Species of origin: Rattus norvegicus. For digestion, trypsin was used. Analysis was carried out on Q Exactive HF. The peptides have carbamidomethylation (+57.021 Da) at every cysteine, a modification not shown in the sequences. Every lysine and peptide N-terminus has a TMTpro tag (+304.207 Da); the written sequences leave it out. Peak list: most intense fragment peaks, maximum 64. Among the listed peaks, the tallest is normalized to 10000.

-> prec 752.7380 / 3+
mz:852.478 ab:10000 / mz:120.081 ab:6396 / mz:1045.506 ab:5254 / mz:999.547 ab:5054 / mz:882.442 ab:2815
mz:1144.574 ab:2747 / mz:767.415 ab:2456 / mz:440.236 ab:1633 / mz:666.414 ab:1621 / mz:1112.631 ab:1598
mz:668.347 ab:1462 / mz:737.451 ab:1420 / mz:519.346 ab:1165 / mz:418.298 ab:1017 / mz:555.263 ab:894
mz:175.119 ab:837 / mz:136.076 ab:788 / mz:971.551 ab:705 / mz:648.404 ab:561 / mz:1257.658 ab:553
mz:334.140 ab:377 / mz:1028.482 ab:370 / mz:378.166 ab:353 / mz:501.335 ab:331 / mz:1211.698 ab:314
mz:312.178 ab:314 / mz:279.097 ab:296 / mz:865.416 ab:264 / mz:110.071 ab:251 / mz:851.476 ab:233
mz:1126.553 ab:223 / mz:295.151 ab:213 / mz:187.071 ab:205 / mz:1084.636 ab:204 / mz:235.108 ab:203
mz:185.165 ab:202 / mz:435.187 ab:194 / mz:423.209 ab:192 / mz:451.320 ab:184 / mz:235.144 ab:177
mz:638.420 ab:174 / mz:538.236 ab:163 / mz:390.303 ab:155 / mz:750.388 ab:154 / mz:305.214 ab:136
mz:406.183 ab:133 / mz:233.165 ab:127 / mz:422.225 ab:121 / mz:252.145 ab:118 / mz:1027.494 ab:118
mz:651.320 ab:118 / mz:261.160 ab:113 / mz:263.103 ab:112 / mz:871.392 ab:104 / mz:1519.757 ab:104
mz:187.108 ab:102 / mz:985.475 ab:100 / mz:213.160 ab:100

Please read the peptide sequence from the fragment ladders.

For precursor m/z 752.7380 and charge 3+: neutral mass 2255.192 Da.

From a start of water plus a proton (19.018), the y ions read from the C-terminal end:
y1 175.119: +156.101 = R
y2 312.178: +137.059 = H
y3 440.236: +128.058 = Q
y4 555.263: +115.027 = D
y5 668.347: +113.084 = L/I
y6 767.415: +99.068 = V
y7 882.442: +115.027 = D
y8 1045.506: +163.064 = Y
y9 1144.574: +99.068 = V
y10 1257.658: +113.084 = L/I
y12 1519.757: +262.099 = a gap (could be D + F, or M + M, in either order)
Delta mass, final y ion to intact peptide (MH+): 736.44 = a gap of unknown composition

b series, read from the N-terminus, beginning at a proton (1.007):
b1 418.298: +417.291 = L/I with the terminal +304.21
b2 519.346: +101.048 = T
b3 666.414: +147.068 = F
b4 737.451: +71.037 = A
b5 852.478: +115.027 = D
b6 999.547: +147.069 = F
b7 1112.631: +113.084 = L/I
b8 1211.698: +99.067 = V

The sequence assigned to this spectrum is ITFADFLVYDVLDQHR, and its computed mass is 2255.191 Da. The mass differences alone cannot distinguish L from I.

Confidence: 99%
Peaks accounted for:
ion	m/z
y1	175.119
y2	312.178
y3	440.236
y4	555.263
y5	668.347
y6	767.415
y7	882.442
y8	1045.506
y9	1144.574
y10	1257.658
y12	1519.757
b1	418.298
b2	519.346
b3	666.414
b4	737.451
b5	852.478
b6	999.547
b7	1112.631
b8	1211.698
y2-NH3	295.151
y3-H2O	422.225
y3-NH3	423.209
y4-NH3	538.236
y5-NH3	651.320
y6-NH3	750.388
y7-NH3	865.416
y8-H2O	1027.494
y8-NH3	1028.482
b2-H2O	501.335
b3-H2O	648.404
a1	390.303
a3	638.420
a6	971.551
a7	1084.636
int LV-CO	185.165
int AD	187.071
int LV	213.160
int FL-CO	233.165
int DF-CO	235.108
int FL	261.160
int DF	263.103
int YD	279.097
int FAD	334.140
int VYD	378.166
int TFAD	435.187
immonium H	110.071
immonium F	120.081
immonium Y	136.076
tag ion	305.214